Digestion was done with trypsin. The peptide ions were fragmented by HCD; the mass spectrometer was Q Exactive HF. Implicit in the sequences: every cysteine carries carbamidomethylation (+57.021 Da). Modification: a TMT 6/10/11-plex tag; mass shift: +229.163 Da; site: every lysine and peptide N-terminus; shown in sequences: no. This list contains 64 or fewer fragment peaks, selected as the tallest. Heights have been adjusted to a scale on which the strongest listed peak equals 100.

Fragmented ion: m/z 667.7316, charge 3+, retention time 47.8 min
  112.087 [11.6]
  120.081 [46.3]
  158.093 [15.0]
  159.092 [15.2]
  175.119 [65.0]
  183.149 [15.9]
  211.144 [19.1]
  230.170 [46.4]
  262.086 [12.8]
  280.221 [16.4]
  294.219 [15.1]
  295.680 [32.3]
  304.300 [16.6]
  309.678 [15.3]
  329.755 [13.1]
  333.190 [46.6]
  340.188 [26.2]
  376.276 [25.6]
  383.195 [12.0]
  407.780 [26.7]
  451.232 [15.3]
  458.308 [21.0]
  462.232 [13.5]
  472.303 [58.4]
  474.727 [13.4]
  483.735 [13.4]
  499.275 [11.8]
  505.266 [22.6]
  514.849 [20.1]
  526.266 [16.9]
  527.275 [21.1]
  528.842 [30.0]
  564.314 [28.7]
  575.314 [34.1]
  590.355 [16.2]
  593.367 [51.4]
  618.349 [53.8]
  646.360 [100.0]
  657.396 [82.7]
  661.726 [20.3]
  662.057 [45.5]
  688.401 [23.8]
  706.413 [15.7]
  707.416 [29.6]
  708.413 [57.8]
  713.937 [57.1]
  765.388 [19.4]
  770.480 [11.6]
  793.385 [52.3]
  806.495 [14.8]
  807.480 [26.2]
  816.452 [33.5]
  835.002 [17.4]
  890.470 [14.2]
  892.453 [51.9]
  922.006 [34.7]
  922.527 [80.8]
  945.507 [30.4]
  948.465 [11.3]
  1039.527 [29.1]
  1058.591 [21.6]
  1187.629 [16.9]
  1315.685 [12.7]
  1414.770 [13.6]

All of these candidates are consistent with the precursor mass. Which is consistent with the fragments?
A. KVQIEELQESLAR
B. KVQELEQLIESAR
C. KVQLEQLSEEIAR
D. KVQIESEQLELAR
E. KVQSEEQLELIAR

B

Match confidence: high, 99%
Peak identities: 112.087 = Imm-R-NH3, 158.093 = y1-NH3, 175.119 = y1, 230.170 = intact tag, 294.219 = b1++, 333.190 = y3, 407.780 = b3++, 462.232 = y4, 472.303 = b4++, 528.842 = b5++, 575.314 = y5, 593.367 = b6++, 657.396 = b7++, 661.726 = parent-H2O+++, 662.057 = parent-NH3+++, 688.401 = y6, 713.937 = b8++, 770.480 = b9++, 816.452 = y7, 835.002 = b10++, 945.507 = y8, 1058.591 = y9, 1187.629 = y10, 1315.685 = y11, 1414.770 = y12